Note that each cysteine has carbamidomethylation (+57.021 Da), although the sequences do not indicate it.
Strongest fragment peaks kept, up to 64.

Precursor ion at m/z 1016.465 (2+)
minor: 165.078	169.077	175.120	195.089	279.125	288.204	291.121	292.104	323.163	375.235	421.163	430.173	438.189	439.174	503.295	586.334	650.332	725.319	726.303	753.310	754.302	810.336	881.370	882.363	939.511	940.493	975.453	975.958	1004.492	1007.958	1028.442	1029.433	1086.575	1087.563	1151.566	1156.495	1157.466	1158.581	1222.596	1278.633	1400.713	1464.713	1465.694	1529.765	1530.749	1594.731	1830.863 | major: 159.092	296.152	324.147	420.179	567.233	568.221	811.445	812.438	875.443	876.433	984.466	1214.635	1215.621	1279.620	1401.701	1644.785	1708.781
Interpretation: HWNEWGAFQPQ(+0.98)M(+15.99)QSLR
Estimated probability: 55%
Close rivals: HWNEWGAFQ(+0.98)PQM(+15.99)QSLR - 40%
Localization is not certain.
Protein: Beta-crystallin B1 (CRYBB1, P53674) | Taxon: Homo sapiens
Peak identities (best match):
* 324.147 = b2
* 296.152 = a2
* 1644.785 = y14-CH4SO
* 1215.621 = y11-CH4SO
* 984.466 = precursor-CH4SO^2+
* 876.433 = y7
* 567.233 = b4
* 1401.701 = y12-CH4SO
* 159.092 = Imm-W
* 1708.781 = y14
* 420.179 = b3-H2O
* 1279.620 = y11
* 421.163 = b3-NH3
* 1087.563 = y9-CH4SO
* 175.120 = y1
* 1465.694 = y12
* 1007.958 = precursor-NH3^2+
* 753.310 = b5
* 1151.566 = y9
* 1830.863 = y15-CH4SO
* 940.493 = y8-CH4SO
* 1156.495 = b9
* 503.295 = y4
* 1594.731 = y13
* 438.189 = b3
* 725.319 = a5
* 586.334 = y5-CH4SO
* 430.173 = internal WNE
* 1004.492 = y8
* 881.370 = b7
* 375.235 = y3
* 1028.442 = b8
* 810.336 = b6
* 1222.596 = y10
* 650.332 = y5
* 288.204 = y2

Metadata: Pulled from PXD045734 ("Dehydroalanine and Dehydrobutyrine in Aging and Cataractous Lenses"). Taxonomy: Homo sapiens. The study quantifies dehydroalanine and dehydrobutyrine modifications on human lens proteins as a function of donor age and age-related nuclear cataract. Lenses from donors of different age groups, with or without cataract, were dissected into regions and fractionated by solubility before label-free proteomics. Experimental condition: material: lens fiber cells; extract: urea-insoluble fraction. The digest was prepared with trypsin. Setup: Q Exactive, HCD.